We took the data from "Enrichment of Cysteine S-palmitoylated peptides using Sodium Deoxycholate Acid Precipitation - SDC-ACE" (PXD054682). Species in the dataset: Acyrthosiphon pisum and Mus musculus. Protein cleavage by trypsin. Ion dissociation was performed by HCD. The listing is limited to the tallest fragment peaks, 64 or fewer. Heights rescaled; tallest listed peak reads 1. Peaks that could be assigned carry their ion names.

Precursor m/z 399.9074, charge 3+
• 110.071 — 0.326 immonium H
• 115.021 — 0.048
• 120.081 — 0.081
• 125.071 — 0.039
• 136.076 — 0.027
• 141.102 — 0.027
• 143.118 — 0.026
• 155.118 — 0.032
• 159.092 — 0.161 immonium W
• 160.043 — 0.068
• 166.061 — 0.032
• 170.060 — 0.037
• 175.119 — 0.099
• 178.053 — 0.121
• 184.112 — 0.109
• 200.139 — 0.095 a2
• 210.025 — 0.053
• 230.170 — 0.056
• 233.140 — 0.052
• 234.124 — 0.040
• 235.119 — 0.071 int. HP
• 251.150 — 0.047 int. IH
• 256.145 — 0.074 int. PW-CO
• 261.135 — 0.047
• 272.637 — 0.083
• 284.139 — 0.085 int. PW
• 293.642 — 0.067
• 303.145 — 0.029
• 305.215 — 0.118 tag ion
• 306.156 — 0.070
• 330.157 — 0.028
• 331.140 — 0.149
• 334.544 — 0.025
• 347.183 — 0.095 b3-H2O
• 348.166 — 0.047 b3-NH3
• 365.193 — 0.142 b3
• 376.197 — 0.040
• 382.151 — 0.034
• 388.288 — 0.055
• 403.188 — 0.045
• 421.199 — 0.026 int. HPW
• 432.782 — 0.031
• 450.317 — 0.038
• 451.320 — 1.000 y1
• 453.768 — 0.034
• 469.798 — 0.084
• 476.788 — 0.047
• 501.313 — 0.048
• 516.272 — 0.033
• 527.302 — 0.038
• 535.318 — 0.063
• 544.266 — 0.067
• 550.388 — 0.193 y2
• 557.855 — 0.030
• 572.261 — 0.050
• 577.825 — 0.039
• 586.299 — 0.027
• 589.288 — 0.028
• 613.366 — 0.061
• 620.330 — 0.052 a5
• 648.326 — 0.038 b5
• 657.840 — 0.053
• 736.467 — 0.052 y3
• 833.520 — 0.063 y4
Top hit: NIHPWVK[TMTpro] (confidence 0.95)
Calculated monoisotopic mass: 1196.6991 Da
Precursor mass error: +1.1 ppm
Matched intensity: 53%
Cleavages seen: 4 of 6
Protein match: Carbamoyl-phosphate synthase [ammonia], mitochondrial (Cps1, Q8C196)
Protein positions: 936-942
Residues whose order the peaks leave open: N1-H3